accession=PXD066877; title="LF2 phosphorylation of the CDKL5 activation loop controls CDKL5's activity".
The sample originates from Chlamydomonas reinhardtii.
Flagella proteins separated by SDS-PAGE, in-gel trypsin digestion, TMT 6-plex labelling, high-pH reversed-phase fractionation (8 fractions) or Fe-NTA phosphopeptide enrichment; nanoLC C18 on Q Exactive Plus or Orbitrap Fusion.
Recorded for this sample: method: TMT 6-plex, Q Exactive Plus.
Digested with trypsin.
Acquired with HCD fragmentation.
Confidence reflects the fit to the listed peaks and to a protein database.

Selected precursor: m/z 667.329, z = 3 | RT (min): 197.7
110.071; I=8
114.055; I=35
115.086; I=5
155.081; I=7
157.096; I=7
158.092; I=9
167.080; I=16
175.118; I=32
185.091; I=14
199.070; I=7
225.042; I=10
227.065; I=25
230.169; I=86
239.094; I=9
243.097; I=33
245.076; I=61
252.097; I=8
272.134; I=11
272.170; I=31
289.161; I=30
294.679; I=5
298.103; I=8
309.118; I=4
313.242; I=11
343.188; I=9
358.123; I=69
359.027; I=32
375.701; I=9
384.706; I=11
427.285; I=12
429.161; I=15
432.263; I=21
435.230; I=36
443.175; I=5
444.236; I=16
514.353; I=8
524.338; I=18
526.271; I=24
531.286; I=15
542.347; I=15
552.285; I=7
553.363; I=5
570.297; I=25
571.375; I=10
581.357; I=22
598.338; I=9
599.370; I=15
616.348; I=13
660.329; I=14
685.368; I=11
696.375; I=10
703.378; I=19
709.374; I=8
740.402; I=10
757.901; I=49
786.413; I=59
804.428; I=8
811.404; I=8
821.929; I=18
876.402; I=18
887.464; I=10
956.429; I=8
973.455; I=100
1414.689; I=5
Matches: {"[+42.0106]-AEDAGPSK[+229.1629]PSEELENR": "high, 99%"}
Modified residues: acetylation on the N-terminus and a TMT 6/10/11-plex tag on K8 | Theoretical neutral mass: 1998.9697 Da | Share of listed intensity explained: 63% | Bond coverage: 12 of 15 | Source protein: Cilia- and flagella-associated protein 58 central coiled coil domain-containing protein (CHLRE_13g584400v5, A8HUA7) | Residues: 2-17 | Residues whose order the peaks leave open: S7-K8, S10-E11, L13-E14
Annotated peaks: 114.06 b1, 155.08 internal GP, 157.10 internal PS-CO, 158.09 y1-NH3, 167.08 internal PS-H2O, 175.12 y1, 185.09 internal PS, 227.07 internal ED-H2O, 230.17 cleaved tag, 243.10 b2, 245.08 internal ED, 272.13 y2-NH3, 289.16 y2, 358.12 b3, 429.16 b4, 443.18 internal PSEE, 524.34 internal PSK[+229.1629]-H2O, 531.29 y4, 542.35 internal PSK[+229.1629], 599.37 internal GPSK[+229.1629], 660.33 y5, 709.37 y10²⁺, 757.90 y11²⁺, 786.41 y12²⁺, 821.93 y13²⁺, 876.40 y7, 956.43 y8-NH3, 973.46 y8